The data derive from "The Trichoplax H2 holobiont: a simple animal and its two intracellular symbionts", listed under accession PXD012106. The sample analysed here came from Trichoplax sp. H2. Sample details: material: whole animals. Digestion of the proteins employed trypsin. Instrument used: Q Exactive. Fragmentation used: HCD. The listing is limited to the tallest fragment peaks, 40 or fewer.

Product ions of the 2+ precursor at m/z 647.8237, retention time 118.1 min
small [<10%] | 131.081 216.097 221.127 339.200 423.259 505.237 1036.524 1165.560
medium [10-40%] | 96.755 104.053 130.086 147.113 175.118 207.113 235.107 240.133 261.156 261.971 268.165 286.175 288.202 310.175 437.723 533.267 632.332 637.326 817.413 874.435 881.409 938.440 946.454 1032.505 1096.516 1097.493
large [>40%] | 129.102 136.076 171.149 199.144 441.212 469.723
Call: VVSAGPM[Oxidation]GYELR (0.99)
Modified residues: oxidation on M7; Formula: C56H91N15O18S; Error: -4.5 ppm; Bonds covered: 7 of 11; Neutral mass: 1293.633 Da; Order taken from the database: P6-M7, G8-E10
Ion assignments: y1 = 175.118; y2 = 288.202; y5 = 637.326; y7 = 881.409; y7^2 = 441.212; y8 = 938.440; y8^2 = 469.723; y9^2 = 505.237; y10 = 1096.516; b2 = 199.144; b3 = 286.175; y7-64 = 817.413; y8-64 = 874.435; y8-64^2 = 437.723; y10-64 = 1032.505; b3-18 = 268.165; b4-18 = 339.200; a2 = 171.149; int. SAG = 216.097; immonium M = 104.053; immonium Y = 136.076